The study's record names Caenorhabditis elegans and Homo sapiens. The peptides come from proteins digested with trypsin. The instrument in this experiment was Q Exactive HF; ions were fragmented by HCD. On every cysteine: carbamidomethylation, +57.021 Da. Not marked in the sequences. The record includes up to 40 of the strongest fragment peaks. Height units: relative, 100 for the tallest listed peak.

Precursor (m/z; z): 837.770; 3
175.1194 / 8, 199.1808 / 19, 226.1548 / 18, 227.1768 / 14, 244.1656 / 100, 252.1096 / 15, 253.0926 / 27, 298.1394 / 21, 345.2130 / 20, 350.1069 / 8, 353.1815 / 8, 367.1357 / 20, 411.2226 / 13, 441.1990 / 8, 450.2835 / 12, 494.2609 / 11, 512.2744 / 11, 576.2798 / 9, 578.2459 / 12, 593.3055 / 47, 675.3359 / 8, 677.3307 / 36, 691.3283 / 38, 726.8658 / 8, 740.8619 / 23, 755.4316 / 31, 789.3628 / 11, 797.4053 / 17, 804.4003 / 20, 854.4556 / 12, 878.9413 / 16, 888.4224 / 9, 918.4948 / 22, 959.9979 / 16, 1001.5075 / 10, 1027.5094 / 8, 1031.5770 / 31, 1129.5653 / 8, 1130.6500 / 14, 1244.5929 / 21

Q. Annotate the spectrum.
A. 244.1656 y2 +PK; 345.2130 y3 +T; 755.4316 y7; 918.4948 y8 +Y; 1031.5770 y9 +I; 1130.6500 y10 +V; 854.4556 y15²⁺; 959.9979 y17²⁺ +PN; 227.1768 b2 +LL; 593.3055 b5 +NHD; 804.4003 b7 +PN; 1129.5653 b10 +PID; 1244.5929 b11 +D; 691.3283 b12²⁺ +H; 740.8619 b13²⁺ +V; 797.4053 b14²⁺ +I; 878.9413 b15²⁺ +Y; 1027.5094 b18²⁺ +PAE; 226.1548 y2-H2O; 576.2798 b5-NH3; 199.1808 a2; 252.1096 internal NH; 253.0926 internal HD; 298.1394 internal PAE; 367.1357 internal NHD; 411.2226 internal PAEL; 441.1990 internal PIDD; 512.2744 internal PAELT; 677.3307 internal PIDDHV

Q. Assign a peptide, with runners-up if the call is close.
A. LLNHDPNPIDDHVIYPAELTPK - 0.99